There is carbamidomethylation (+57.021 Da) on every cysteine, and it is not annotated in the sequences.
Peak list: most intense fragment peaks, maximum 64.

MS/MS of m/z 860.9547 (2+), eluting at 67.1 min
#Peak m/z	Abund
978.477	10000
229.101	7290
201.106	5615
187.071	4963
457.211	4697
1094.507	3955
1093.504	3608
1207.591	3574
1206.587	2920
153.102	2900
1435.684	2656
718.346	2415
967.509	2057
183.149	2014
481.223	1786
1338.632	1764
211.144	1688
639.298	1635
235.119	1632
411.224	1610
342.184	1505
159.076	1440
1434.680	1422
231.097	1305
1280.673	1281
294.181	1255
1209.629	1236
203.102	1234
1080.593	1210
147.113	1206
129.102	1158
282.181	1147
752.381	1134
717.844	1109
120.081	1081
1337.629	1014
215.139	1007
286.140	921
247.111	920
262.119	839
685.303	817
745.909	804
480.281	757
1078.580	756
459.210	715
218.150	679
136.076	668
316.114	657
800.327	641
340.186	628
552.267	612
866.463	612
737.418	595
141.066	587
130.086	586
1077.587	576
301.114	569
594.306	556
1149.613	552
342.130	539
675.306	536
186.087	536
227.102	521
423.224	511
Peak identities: {"147.113": "y1 +K", "218.150": "y2 +A", "480.281": "y4 +YV", "737.418": "y7 +ASV", "866.463": "y8 +E", "967.509": "y9 +T", "1080.593": "y10 +I", "1209.629": "y11 +E", "1280.673": "y12 +A", "745.909": "y14^2+ +PL", "231.097": "b2 +TE", "129.102": "y1-H2O", "130.086": "y1-NH3", "423.224": "b4-H2O", "203.102": "a2", "136.076": "Imm-Y"}
Sequence: TEPLAEITEASVYVAK (confidence 0.90)
PTMs: none
Elemental formula: C77H125N17O27
Calculated mass: 1719.8931 Da
Intensity explained: 15%
Cleavages seen: 10 of 15
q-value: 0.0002
Order taken from the database: T1-E2, P3-L4, A10-V12, Y13-V14

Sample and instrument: Protease: trypsin. Setup: Orbitrap Exploris 480, HCD.